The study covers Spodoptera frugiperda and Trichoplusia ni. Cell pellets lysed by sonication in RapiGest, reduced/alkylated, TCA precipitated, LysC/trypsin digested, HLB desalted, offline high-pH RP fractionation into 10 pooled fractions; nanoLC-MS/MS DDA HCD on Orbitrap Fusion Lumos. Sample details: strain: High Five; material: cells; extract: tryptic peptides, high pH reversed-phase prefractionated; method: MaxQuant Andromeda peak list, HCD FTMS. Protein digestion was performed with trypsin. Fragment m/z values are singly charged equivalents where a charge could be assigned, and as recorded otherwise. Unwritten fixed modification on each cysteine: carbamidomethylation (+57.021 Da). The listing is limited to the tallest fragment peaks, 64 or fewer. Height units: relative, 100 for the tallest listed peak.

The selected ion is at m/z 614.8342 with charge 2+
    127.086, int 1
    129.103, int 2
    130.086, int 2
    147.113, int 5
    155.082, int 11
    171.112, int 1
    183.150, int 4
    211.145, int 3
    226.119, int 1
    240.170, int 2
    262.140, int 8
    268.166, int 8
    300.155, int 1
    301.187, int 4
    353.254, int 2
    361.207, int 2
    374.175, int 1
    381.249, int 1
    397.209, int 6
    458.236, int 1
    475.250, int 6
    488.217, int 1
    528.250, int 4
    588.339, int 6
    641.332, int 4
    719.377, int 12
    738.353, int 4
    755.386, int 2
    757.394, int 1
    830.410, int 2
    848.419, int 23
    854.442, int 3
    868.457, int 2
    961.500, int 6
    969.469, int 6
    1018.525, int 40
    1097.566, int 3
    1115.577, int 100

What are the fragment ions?
127.086 internal-PG-CO | 129.103 y1-H2O | 130.086 y1-NH3 | 147.113 y1 | 155.082 internal-PG | 171.112 internal-GI | 183.150 a2 | 211.145 b2 | 240.170 a3 | 262.140 y2 | 268.166 b3 | 300.155 internal-GIE | 353.254 a4 | 361.207 y3 | 374.175 internal-IEM | 381.249 b4 | 397.209 internal-PGIE | 475.250 y4 | 488.217 internal-EMLN | 528.250 internal-PGIEM | 588.339 y5 | 641.332 b6 | 719.377 y6 | 830.410 y7-H2O | 848.419 y7 | 868.457 b8 | 961.500 y8 | 1018.525 y9 | 1097.566 y10-H2O | 1115.577 y10

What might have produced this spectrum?
IPGIEMLNVDK
Confidence in the match: 99%
Lower-ranked matches: none